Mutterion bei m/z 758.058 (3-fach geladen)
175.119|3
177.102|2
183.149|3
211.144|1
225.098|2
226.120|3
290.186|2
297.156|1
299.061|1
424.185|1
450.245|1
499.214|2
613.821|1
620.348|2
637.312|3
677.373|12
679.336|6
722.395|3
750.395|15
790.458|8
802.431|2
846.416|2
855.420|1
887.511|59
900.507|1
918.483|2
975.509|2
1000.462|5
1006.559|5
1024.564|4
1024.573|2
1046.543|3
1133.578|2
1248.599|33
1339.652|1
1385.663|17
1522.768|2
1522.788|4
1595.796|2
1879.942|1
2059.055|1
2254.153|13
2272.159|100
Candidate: (cam)-RPYYIPAGASDHPLGGLGFAR, 0.75
Matched peaks: y1 = 175.119, y4 = 450.245, y6 = 620.348, y7 = 677.373, y8 = 790.458, y9 = 887.511, y10 = 1024.573, y12++ = 613.821, y16 = 1522.768, y20 = 2059.055, b4 = 637.312, b5 = 750.395, b7 = 918.483, b8 = 975.509, b9 = 1046.543, b10 = 1133.578, b11 = 1248.599, b12 = 1385.663, b14 = 1595.796, b16++ = 855.420, b18 = 1879.942, b16-H2O++ = 846.416, a5 = 722.395, prec = 2272.159, int. IP-CO = 183.149, int. IP = 211.144, int. PAG = 226.120, int. PAGA = 297.156, int. PYY = 424.185, int. PAGASD = 499.214

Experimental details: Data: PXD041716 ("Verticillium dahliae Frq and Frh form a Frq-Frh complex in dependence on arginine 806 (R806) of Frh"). organism=Verticillium dahliae JR2. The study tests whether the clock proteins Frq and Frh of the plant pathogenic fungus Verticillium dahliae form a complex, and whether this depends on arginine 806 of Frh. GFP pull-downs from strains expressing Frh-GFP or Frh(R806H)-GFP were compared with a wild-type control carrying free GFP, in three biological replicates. The enzyme used for digestion was trypsin. Acquisition instrument: Q Exactive HF. Fragment peaks have been charge-reduced to 1+ wherever their charge could be determined.